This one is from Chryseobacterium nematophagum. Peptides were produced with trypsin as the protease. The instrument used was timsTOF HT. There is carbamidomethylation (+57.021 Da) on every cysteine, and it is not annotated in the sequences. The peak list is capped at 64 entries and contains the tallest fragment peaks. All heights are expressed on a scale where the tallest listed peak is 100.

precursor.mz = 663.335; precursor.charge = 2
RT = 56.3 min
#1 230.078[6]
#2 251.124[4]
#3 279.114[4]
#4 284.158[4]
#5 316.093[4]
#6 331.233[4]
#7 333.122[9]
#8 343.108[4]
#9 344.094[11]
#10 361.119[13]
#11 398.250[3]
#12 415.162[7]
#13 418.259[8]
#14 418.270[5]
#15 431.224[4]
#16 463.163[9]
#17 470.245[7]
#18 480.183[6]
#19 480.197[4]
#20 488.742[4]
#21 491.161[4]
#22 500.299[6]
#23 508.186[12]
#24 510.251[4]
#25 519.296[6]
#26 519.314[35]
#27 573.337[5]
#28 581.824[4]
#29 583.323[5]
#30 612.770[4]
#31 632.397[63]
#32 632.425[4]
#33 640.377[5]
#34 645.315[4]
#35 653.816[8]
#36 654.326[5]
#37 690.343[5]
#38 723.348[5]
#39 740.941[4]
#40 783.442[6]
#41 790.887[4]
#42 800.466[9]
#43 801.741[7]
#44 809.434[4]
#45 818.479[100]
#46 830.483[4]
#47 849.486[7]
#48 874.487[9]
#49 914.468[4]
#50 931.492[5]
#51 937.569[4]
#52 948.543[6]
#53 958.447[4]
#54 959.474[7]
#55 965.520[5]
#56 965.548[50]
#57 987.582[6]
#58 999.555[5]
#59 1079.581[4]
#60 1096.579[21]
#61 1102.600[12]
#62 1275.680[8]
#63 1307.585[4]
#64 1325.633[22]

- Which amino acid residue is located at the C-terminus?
  Lysine (K).

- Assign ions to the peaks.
  818.479  y7
632.397  y6
965.548  y8
519.314  y5
1096.579  y9
361.119  b3
508.186  b4
344.094  b3-17
333.122  a3
800.466  y7-18
230.078  b2
654.326  precursor-18^2
418.270  y4
491.161  b4-17
1079.581  y9-17
331.233  y3
343.108  b3-18

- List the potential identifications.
  #1 DNMFWLTSIAK	very high, 99%

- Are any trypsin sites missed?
  None were missed.